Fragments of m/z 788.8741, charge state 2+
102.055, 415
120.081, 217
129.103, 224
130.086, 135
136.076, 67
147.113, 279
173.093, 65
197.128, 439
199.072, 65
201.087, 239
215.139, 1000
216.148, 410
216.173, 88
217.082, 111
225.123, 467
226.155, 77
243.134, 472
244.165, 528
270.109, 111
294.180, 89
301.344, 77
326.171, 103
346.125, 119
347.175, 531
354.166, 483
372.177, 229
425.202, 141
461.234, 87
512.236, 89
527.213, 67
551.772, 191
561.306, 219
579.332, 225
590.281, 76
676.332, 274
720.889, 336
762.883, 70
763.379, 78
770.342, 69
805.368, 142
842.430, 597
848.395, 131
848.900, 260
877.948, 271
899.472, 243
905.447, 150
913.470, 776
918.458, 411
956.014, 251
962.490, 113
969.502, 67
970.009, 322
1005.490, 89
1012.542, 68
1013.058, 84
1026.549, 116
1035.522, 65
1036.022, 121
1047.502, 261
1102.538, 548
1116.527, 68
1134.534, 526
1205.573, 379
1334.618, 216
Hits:
#1 ELEASEELDTICPK (confidence 99%)
Chemical formula: C66H109N15O27S
Precursor mass error: -0.1 ppm
Share of listed intensity explained: 53%
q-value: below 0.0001
Source protein: Glutaredoxin-3 (Glrx3, Q9CQM9)
Location: 220-233
Neutral mass: 1575.734 Da
Fragment assignments: 102.06 a1, 129.10 y1-18, 130.09 y1-17, 147.11 y1, 173.09 internal EA-28, 199.07 internal SE-18, 201.09 internal EA, 215.14 a2, 217.08 internal SE, 225.12 b2-18, 226.16 y2-18, 243.13 b2, 244.17 y2, 346.13 internal SEE, 347.18 y3, 354.17 b3-18, 372.18 b3, 425.20 b4-18, 512.24 b5-18, 561.31 y5, 676.33 y6, 918.46 y8, 1047.50 y9, 1116.53 y10-18, 1134.53 y10, 1205.57 y11, 1334.62 y12

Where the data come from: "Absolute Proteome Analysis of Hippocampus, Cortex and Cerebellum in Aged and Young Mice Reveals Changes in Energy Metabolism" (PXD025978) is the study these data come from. Sample species: Mus musculus. Protease used: trypsin. Measured on Q Exactive HF (HCD).